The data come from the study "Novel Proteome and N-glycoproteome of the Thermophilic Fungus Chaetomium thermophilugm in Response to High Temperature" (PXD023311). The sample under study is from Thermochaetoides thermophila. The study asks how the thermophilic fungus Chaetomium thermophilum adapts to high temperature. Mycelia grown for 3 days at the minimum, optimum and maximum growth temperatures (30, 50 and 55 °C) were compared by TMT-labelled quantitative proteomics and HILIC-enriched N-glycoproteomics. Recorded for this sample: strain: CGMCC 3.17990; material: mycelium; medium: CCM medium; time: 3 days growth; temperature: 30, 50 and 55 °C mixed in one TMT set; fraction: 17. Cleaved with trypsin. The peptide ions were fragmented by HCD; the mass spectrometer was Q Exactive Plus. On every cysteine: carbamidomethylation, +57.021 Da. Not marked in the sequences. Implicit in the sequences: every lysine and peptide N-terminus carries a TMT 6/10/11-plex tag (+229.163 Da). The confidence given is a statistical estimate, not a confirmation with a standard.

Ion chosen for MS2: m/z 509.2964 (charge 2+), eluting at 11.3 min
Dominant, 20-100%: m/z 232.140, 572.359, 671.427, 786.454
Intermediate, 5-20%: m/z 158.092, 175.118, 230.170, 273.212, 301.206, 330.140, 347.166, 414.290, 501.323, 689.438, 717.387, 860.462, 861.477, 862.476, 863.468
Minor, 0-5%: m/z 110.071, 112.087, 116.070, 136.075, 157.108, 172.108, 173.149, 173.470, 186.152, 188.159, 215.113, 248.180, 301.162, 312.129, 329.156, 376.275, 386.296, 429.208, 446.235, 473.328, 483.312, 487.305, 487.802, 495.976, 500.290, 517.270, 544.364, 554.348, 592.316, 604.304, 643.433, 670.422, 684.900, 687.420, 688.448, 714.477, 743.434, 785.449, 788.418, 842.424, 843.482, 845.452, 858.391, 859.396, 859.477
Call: AISAVN[Deamidated]GR
Confidence in the match: 0.99
Alternative assignments: none in contention
Modifications: deamidation on N6
Matched intensity: 72%
Bond coverage: 7 of 7
Protein match: Importin N-terminal domain-containing protein (CTHT_0048410, G0SB02)
Organism: Chaetomium thermophilum
Measured neutral mass: 1016.578 Da
Order not fixed by the main ion series: none
Peak assignments: 112.087 [immonium R-NH3], 157.108 [y1-H2O], 158.092 [y1-NH3], 175.118 [y1], 215.113 [y2-NH3], 230.170 [intact tag], 232.140 [y2], 273.212 [a1], 301.206 [b1], 329.156 [y3-H2O], 330.140 [y3-NH3], 347.166 [y3], 386.296 [a2], 414.290 [b2], 429.208 [y4-NH3], 446.235 [y4], 473.328 [a3], 483.312 [b3-H2O], 500.290 [p-H2O^2], 501.323 [b3], 517.270 [y5], 544.364 [a4], 554.348 [b4-H2O], 572.359 [b4], 604.304 [y6], 643.433 [a5], 671.427 [b5], 717.387 [y7], 786.454 [b6], 843.482 [b7]